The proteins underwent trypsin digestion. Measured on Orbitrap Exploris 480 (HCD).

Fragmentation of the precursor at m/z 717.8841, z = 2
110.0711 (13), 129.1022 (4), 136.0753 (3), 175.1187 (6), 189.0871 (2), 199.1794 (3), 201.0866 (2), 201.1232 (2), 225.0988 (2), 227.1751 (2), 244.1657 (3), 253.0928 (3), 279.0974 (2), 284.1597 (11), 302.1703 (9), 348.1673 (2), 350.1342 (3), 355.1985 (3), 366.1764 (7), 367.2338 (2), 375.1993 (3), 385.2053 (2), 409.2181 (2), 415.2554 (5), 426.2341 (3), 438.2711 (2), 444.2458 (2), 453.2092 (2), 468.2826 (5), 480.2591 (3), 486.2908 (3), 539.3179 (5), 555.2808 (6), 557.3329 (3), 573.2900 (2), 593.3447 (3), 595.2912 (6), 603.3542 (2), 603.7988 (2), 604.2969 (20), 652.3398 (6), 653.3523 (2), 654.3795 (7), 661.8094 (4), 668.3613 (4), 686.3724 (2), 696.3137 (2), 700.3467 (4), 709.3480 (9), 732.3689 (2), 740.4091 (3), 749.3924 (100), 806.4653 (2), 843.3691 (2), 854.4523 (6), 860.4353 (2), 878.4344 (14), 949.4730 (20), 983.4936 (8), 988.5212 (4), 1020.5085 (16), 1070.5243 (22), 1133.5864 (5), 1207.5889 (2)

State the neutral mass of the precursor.
Multiplying (m/z − 1.00728) by 2 gives a neutral mass of 1433.754 Da.

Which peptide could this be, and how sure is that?
1. TSILAAEPPPPGER	0.99

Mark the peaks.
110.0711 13 ?
129.1022 4 ?
136.0753 3 ?
175.1187 6 y1
189.0871 2 b2
199.1794 3 int IL-CO
201.0866 2 int AE
201.1232 2 int SI
225.0988 2 ?
227.1751 2 int IL
244.1657 3 ?
253.0928 3 ?
279.0974 2 ?
284.1597 11 b3-H2O
302.1703 9 b3
348.1673 2 ?
350.1342 3 ?
355.1985 3 ?
366.1764 7 ?
367.2338 2 ?
375.1993 3 y7^2
385.2053 2 int LAAE
409.2181 2 ?
415.2554 5 b4
426.2341 3 ?
438.2711 2 ?
444.2458 2 ?
453.2092 2 ?
468.2826 5 b5-H2O
480.2591 3 ?
486.2908 3 b5
539.3179 5 b6-H2O
555.2808 6 ?
557.3329 3 b6
573.2900 2 ?
593.3447 3 ?
595.2912 6 ?
603.3542 2 ?
603.7988 2 ?
604.2969 20 ?
652.3398 6 y6
653.3523 2 ?
654.3795 7 ?
661.8094 4 ?
668.3613 4 b7-H2O
686.3724 2 b7
696.3137 2 ?
700.3467 4 ?
709.3480 9 ?
732.3689 2 y7-NH3
740.4091 3 ?
749.3924 100 y7
806.4653 2 ?
843.3691 2 ?
854.4523 6 ?
860.4353 2 ?
878.4344 14 y8
949.4730 20 y9
983.4936 8 ?
988.5212 4 ?
1020.5085 16 y10
1070.5243 22 ?
1133.5864 5 y11
1207.5889 2 ?
Another precursor seems to contribute: LDHSENFLAAYR (2+), giving b3 at 366.18, y3 at 409.22, b4 at 453.21, y4 at 480.26, y6 at 740.41, y7 at 854.45, y8 at 983.49, y9 at 1070.52, y10 at 1207.59